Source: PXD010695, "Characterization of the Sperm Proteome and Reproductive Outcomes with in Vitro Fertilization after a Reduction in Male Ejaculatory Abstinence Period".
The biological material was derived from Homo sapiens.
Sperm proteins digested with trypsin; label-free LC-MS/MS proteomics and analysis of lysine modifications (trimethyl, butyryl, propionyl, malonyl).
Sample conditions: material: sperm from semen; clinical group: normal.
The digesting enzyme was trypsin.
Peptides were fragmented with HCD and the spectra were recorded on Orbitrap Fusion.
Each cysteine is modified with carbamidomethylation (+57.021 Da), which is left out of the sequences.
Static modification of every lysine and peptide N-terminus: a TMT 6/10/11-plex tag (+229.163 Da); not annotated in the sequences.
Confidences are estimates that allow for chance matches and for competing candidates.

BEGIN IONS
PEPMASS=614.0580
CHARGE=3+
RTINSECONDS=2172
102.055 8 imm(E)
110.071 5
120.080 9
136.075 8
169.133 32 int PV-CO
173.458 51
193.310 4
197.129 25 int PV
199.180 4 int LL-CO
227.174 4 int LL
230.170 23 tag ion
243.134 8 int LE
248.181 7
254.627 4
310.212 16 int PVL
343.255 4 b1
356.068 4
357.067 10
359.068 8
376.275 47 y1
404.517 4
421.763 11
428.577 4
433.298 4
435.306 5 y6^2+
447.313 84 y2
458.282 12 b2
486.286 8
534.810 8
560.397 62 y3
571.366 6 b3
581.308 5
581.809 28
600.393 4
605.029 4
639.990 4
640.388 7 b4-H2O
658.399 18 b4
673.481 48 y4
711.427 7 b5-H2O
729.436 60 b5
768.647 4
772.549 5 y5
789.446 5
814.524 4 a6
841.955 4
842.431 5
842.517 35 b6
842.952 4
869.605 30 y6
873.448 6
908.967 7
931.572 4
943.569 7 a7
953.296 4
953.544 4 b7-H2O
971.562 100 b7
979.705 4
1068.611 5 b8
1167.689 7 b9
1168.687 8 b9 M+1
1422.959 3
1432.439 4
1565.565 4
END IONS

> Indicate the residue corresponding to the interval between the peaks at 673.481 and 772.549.
The observed gap, 99.068, agrees with the residue mass of valine (V), 99.068.

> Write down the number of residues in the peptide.
Peptide length = 13 residues.

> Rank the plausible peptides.
1. LDLSALEPVLLAK | 99%

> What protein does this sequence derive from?
Dynein axonemal heavy chain 6 (DNAH6, Q9C0G6), residues 2711 to 2723.

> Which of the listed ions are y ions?
y1, y2, y3, y4, y5 and y6.